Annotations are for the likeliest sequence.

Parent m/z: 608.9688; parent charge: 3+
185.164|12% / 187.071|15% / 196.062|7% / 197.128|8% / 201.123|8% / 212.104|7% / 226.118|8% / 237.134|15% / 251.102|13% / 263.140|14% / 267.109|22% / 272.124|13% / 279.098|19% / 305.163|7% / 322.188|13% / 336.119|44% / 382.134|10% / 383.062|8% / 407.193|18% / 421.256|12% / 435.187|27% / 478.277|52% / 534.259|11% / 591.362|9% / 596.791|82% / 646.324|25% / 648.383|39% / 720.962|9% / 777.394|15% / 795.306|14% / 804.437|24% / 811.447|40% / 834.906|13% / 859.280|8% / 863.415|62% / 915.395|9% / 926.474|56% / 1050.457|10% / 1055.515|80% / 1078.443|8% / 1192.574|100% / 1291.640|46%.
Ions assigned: internal-VH (237.134) | internal-DY-CO (251.102) | internal-YV (263.140) | internal-HE (267.109) | b3+ (272.124) | internal-DY (279.098) | y2-NH3+ (305.163) | y2+ (322.188) | internal-GDY (336.119) | internal-HED (382.134) | a4+ (407.193) | y3+ (421.256) | b4+ (435.187) | y4+ (478.277) | b5+ (534.259) | y5+ (591.362) | y10++ (596.791) | y11++ (646.324) | y6+ (648.383) | y13++ (777.394) | y7+ (811.447) | y14++ (834.906) | y15++ (863.415) | y8+ (926.474) | y9+ (1055.515) | y10+ (1192.574) | y11+ (1291.640)
Candidate sequences: {"VGDYVVHEDYGIGVFR": "99%"}
Chemical formula: C84H121N21O25; Calculated monoisotopic mass: 1823.8842 Da; Precursor mass error: +0.2 ppm; Explained intensity: 85%; Cleavages seen: 14 of 15; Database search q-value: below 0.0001; Measured neutral mass: 1823.885 Da; Stretches of unproven order: F15-R16

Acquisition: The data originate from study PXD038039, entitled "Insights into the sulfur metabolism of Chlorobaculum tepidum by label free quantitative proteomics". organism=Chlorobaculum tepidum TLS. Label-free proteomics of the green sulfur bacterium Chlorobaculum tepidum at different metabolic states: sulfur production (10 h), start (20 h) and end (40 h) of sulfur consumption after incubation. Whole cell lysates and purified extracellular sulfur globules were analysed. Conditions of this sample: material: whole cell lysate; time: 40 hours post incubation. Protease used: trypsin. The technique used to fragment the peptides was HCD.